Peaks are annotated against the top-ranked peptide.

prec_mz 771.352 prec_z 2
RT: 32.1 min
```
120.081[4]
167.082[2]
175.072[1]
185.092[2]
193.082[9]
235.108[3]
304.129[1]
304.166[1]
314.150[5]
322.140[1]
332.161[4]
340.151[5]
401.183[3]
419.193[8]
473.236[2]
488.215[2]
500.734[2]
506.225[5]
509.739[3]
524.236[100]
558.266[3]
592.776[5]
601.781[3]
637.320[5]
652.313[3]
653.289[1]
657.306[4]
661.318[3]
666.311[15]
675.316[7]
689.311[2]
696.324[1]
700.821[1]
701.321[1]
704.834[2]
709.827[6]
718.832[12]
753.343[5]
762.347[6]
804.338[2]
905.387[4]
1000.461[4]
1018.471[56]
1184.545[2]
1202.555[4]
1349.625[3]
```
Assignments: 120.081 -> imm. F, 167.082 -> internal PS-H2O, 175.072 -> y2-H2O, 185.092 -> internal PS, 193.082 -> y2, 235.108 -> internal SF, 314.150 -> internal PSF-H2O, 322.140 -> y3-H2O, 332.161 -> internal PSF, 340.151 -> y3, 419.193 -> internal PSFS, 473.236 -> b4, 500.734 -> b9-H2O++, 506.225 -> y5-H2O, 509.739 -> b9++, 524.236 -> y5, 558.266 -> b10++, 592.776 -> b11-H2O++, 601.781 -> b11++, 637.320 -> y6, 661.318 -> a6, 666.311 -> b12-H2O++, 675.316 -> b12++, 689.311 -> b6, 709.827 -> b13-H2O++, 718.832 -> b13++, 762.347 -> precursor-H2O++, 804.338 -> b7, 905.387 -> b8, 1000.461 -> b9-H2O, 1018.471 -> b9, 1184.545 -> b11-H2O, 1202.555 -> b11, 1349.625 -> b12
Peptide candidates:
1) KQSESEDTLPSFSS: 0.99
Modifications: none
Elemental formula: C64H100N16O28
Matched intensity: 92%
Measured neutral mass: 1540.689 Da
Order not fixed by the main ion series: K1-E4, S5-E6

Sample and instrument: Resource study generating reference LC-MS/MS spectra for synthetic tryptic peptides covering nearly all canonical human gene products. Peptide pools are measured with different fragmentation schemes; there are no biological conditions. Experimental condition: run type: standard. These are HCD spectra. Material: synthetic peptides.